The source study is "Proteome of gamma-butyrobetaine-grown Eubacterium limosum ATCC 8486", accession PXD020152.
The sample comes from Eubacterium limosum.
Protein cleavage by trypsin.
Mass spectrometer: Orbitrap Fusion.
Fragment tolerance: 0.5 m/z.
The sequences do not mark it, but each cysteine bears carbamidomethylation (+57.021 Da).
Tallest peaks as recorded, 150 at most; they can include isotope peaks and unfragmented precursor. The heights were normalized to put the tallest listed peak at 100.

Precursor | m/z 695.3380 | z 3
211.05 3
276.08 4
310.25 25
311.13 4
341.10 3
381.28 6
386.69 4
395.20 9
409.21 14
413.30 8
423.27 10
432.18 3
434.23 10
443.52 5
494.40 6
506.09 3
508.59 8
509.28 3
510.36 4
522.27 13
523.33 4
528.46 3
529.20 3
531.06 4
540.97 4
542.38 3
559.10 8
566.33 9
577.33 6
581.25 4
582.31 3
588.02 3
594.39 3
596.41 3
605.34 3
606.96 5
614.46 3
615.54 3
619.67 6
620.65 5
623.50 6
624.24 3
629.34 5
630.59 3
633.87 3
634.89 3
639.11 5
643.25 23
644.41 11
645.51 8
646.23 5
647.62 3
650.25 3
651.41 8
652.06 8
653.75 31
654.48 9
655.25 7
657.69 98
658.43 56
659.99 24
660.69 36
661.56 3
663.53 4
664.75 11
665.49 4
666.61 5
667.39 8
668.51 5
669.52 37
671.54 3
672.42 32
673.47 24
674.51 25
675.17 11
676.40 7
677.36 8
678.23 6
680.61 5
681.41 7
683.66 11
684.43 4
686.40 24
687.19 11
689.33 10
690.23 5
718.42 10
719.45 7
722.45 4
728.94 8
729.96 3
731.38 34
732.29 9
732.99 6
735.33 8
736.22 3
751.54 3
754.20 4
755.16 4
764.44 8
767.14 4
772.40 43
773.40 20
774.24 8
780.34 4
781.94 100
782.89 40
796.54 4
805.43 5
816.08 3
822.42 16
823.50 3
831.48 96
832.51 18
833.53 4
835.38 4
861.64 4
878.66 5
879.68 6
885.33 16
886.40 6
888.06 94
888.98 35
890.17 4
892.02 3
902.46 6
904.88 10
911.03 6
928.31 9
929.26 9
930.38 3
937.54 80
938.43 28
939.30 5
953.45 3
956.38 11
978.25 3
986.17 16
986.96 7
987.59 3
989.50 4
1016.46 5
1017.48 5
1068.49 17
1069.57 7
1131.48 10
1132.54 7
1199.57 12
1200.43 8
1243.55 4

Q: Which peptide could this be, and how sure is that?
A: IPVLVTAGSDDMIEDDHTR, probability 99%

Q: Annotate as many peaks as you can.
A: {"276.08": "y2", "643.25": "y5", "772.40": "y6", "885.33": "y7", "1016.46": "y8", "1131.48": "y9", "566.33": "y9²⁺", "667.39": "y11²⁺", "731.38": "y13²⁺", "781.94": "y14²⁺", "831.48": "y15²⁺", "888.06": "y16²⁺", "937.54": "y17²⁺", "986.17": "y18²⁺", "657.69": "y18³⁺", "211.05": "b2", "310.25": "b3", "423.27": "b4", "522.27": "b5", "751.54": "b8", "953.45": "b10", "1068.49": "b11", "1199.57": "b12", "904.88": "b17²⁺", "395.20": "y3-H2O", "658.43": "y11-H2O²⁺", "822.42": "y15-H2O²⁺", "605.34": "b6-H2O", "689.33": "parent-H2O³⁺", "523.33": "b5 isotope", "644.41": "y5 isotope", "773.40": "y6 isotope", "886.40": "y7 isotope", "1069.57": "b11 isotope", "1132.54": "y9 isotope", "1200.43": "b12 isotope"}

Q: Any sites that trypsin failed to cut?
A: Missed sites: 0.

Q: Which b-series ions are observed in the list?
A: b2, b3, b4, b5, b8, b10, b11, b12 and b17.

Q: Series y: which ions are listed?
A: y2, y5, y6, y7, y8, y9, y11, y13, y14, y15, y16, y17 and y18.

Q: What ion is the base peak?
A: At m/z 781.94: y14²⁺, corresponding to the last 14 residues (TAGSDDMIEDDHTR), charge 2+.